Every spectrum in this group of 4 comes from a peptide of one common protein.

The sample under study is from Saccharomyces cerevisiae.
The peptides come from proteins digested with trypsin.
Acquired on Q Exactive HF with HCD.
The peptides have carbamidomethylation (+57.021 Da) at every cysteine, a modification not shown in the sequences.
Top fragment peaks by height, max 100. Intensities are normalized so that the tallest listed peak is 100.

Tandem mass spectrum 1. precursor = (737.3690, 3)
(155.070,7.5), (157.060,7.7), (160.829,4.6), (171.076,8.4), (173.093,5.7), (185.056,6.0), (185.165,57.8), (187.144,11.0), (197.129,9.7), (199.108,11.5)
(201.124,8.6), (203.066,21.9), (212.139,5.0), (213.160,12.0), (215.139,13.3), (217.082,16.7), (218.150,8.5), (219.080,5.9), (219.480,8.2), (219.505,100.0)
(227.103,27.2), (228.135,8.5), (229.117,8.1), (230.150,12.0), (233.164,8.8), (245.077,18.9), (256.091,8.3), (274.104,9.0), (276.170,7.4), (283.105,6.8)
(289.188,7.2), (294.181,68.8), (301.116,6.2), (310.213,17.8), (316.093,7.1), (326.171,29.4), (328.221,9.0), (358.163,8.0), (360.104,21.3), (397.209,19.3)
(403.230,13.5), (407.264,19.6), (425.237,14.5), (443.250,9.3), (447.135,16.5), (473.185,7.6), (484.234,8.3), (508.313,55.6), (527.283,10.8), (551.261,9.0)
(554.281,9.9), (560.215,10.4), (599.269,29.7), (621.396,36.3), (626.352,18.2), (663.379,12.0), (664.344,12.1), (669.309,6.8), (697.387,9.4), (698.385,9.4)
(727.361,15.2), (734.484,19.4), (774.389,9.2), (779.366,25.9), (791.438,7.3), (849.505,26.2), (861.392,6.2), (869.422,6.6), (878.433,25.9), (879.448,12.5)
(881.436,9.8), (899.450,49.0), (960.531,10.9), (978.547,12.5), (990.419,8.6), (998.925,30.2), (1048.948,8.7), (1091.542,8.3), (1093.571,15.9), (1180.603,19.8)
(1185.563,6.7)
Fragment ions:
- 294.18: y2 +FK
- 407.26: y3 +I
- 508.31: y4 +T
- 621.40: y5 +I
- 734.48: y6 +I
- 849.51: y7 +D
- 978.55: y8 +E
- 1093.57: y9 +D
- 1180.60: y10 +S
- 173.09: b2 +AT
- 527.28: b5 +KPE
- 626.35: b6 +V
- 697.39: b7 +A
- 899.45: b9 +SD
- 276.17: y2-H2O
- 960.53: y8-H2O
- 881.44: b9-H2O
- 256.09: internal ASD-H2O
- 274.10: internal ASD
- 310.21: internal IIT-H2O
- 326.17: internal PEV
- 328.22: internal IIT
- 358.16: internal EDI
- 360.10: internal DED
- 397.21: internal PEVA
- 443.25: internal DIIT
- 447.14: internal SDED
- 473.19: internal DEDI
- 599.27: internal PEVASD
Ranked matches:
- ATKPEVASDMSDEDIITIFK: high

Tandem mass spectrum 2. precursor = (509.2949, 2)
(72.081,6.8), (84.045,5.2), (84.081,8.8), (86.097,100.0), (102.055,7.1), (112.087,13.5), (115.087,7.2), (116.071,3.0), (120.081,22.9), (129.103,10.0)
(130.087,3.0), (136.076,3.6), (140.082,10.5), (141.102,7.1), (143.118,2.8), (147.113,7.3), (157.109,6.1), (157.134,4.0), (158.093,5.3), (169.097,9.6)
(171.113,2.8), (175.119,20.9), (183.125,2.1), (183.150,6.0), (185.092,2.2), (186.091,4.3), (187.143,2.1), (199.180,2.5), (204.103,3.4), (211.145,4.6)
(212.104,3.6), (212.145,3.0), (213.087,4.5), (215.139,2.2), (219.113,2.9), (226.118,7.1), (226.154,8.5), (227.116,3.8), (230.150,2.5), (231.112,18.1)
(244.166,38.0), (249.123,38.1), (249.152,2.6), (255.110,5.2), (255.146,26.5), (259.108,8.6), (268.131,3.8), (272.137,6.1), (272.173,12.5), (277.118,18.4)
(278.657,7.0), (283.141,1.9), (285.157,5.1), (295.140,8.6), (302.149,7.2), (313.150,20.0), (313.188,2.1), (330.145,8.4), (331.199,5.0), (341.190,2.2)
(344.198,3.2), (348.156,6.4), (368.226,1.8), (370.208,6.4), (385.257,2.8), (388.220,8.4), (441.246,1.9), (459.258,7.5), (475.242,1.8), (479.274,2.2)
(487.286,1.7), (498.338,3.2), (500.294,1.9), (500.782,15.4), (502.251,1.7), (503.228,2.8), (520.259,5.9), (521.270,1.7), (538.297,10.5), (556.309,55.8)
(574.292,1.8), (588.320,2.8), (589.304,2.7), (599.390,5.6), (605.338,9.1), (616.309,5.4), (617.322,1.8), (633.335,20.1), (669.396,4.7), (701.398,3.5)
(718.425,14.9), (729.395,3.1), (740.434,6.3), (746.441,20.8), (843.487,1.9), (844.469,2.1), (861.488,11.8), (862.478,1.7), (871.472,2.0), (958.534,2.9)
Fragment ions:
- 175.12: y1 +R
- 272.17: y2 +P
- 385.26: y3 +I
- 498.34: y4 +L
- 599.39: y5 +T
- 861.49: y7 +DF
- 272.14: b2 +RD
- 520.26: b4 +FT
- 633.34: b5 +L
- 157.11: y1-H2O
- 158.09: y1-NH3
- 255.15: y2-NH3
- 368.23: y3-NH3
- 844.47: y7-NH3
- 255.11: b2-NH3
- 503.23: b4-NH3
- 616.31: b5-NH3
- 729.40: b6-NH3
- 605.34: a5
- 500.29: precursor-H2O++
- 500.78: precursor-NH3++
- 86.10: immonium L/I
- 112.09: immonium R-NH3
- 120.08: immonium F
Ranked matches:
- RDFTLIPR: high

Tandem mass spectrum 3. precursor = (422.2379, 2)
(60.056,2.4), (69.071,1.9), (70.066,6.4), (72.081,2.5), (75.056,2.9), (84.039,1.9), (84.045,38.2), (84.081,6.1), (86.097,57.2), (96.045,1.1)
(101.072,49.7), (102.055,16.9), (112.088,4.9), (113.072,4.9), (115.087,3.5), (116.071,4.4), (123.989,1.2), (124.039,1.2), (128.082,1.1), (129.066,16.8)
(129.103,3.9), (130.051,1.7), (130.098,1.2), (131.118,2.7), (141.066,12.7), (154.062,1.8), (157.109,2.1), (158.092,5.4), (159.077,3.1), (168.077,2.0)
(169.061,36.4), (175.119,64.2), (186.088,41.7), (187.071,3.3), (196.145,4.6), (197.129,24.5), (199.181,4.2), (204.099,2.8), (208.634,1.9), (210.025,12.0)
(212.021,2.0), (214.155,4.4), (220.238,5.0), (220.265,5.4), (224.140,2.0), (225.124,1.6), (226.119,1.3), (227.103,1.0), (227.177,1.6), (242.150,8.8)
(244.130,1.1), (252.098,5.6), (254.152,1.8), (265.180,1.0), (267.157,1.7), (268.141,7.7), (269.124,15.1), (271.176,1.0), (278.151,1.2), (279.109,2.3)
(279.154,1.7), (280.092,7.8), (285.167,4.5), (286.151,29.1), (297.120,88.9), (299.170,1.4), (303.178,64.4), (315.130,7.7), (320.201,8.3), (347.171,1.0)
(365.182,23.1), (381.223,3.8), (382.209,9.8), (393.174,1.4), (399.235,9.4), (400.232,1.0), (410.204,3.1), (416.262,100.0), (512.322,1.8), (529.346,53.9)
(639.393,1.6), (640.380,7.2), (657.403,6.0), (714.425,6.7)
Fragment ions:
- 175.12: y1 +R
- 303.18: y2 +Q
- 416.26: y3 +I
- 529.35: y4 +I
- 265.18: y4++
- 657.40: y5 +Q
- 714.43: y6 +G
- 187.07: b2 +EG
- 315.13: b3 +Q
- 157.11: y1-H2O
- 158.09: y1-NH3
- 285.17: y2-H2O
- 286.15: y2-NH3
- 399.24: y3-NH3
- 512.32: y4-NH3
- 640.38: y5-NH3
- 169.06: b2-H2O
- 297.12: b3-H2O
- 410.20: b4-H2O
- 102.06: a1
- 159.08: a2
- 186.09: internal GQ
- 199.18: internal II-CO
- 214.16: internal QI-CO
- 227.18: internal II
- 242.15: internal QI
- 299.17: internal GQI
- 84.05: immonium E-H2O
- 86.10: immonium L/I
- 101.07: immonium Q
- 112.09: immonium R-NH3
Ranked matches:
- EGQIIQR: high

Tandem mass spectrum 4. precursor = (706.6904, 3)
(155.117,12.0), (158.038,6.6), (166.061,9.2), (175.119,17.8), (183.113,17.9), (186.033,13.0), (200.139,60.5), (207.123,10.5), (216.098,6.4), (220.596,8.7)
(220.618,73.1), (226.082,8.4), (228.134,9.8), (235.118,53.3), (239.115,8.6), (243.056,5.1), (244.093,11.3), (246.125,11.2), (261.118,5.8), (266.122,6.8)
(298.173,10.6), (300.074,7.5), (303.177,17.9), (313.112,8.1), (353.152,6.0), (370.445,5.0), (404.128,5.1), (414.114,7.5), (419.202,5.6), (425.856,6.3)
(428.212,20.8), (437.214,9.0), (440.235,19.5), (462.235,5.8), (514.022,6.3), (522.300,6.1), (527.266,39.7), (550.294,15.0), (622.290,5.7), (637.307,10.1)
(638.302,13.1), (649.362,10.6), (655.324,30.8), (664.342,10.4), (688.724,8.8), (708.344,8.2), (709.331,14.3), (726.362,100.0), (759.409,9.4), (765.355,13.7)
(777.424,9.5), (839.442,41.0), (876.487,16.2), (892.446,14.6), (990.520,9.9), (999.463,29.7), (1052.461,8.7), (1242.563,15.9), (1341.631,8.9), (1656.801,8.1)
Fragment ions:
- 175.12: y1 +R
- 303.18: y2 +Q
- 440.24: y3 +H
- 220.62: y3++
- 527.27: y4 +S
- 655.32: y5 +Q
- 726.36: y6 +A
- 839.44: y7 +I
- 999.46: y8 +C
- 1242.56: y10 +NE
- 1341.63: y11 +V
- 1656.80: y14 +TTL
- 228.13: b2 +NL
- 664.34: b6
- 777.42: b7 +L
- 876.49: b8 +V
- 990.52: b9 +N
- 637.31: y5-H2O
- 638.30: y5-NH3
- 708.34: y6-H2O
- 709.33: y6-NH3
- 759.41: b7-H2O
- 200.14: a2
- 207.12: internal PH-CO
- 216.10: internal QS
- 226.08: internal NE-H2O
- 235.12: internal PH
- 239.12: internal HT
- 244.09: internal NE
- 266.12: internal HQ
- 437.21: internal PHTT
- 550.29: internal PHTTL
- 649.36: internal PHTTLV
Ranked matches:
- NLPHTTLVNECIAQSHQR: high

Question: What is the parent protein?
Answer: Cell division control protein 53 (CDC53, Q12018).

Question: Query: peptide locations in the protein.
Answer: EGQIIQR (186-192), RDFTLIPR (320-327), ATKPEVASDMSDEDIITIFK (450-469), NLPHTTLVNECIAQSHQR (764-781).

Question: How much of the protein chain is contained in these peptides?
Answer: They account for 53 of the protein's 815 residues (7%).